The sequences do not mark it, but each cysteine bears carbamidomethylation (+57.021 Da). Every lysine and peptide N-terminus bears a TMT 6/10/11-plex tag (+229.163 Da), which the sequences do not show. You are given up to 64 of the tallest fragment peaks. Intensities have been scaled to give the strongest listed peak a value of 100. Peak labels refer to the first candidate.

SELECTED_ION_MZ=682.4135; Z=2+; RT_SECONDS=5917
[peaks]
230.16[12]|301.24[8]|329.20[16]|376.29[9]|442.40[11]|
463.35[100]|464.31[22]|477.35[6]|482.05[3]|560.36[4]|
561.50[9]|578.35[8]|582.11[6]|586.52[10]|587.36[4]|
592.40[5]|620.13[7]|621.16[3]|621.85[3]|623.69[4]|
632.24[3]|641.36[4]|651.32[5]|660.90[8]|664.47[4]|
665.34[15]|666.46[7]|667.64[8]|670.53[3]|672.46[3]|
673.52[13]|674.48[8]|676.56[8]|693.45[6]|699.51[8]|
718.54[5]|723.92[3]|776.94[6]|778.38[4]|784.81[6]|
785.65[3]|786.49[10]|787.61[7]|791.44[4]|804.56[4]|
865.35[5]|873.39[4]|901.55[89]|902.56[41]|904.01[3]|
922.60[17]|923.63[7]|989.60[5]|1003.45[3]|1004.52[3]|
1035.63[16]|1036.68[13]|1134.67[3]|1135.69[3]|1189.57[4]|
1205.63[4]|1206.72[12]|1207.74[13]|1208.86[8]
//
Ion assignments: 376.29: y1, 463.35: y2, 578.35: y3, 665.34: y4, 922.60: y7, 1035.63: y8, 329.20: b1, 442.40: b2, 586.52: b4, 699.51: b5, 786.49: b6, 901.55: b7, 560.36: y3-H2O, 301.24: a1, 673.52: precursor-H2O²⁺, 464.31: y2 13C, 587.36: b4 13C, 666.46: y4 13C, 902.56: b7 13C, 923.63: y7 13C, 1036.68: y8 13C
Potential peptides: {"VIGSLSN(+0.98)SK": "99%"}
Mods: deamidation on N7
Formula: C54[13C]8H108N12[15N]2O19
Calculated mass: 1362.8124 Da
Matched intensity: 65%
Protein's organism: Homo sapiens
Order taken from the database: G3-S4

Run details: The specimen is from Homo sapiens. Protein cleavage by trypsin. How were the spectra acquired? On Orbitrap Fusion, using CID. Fragment m/z values are accurate only to about 0.5.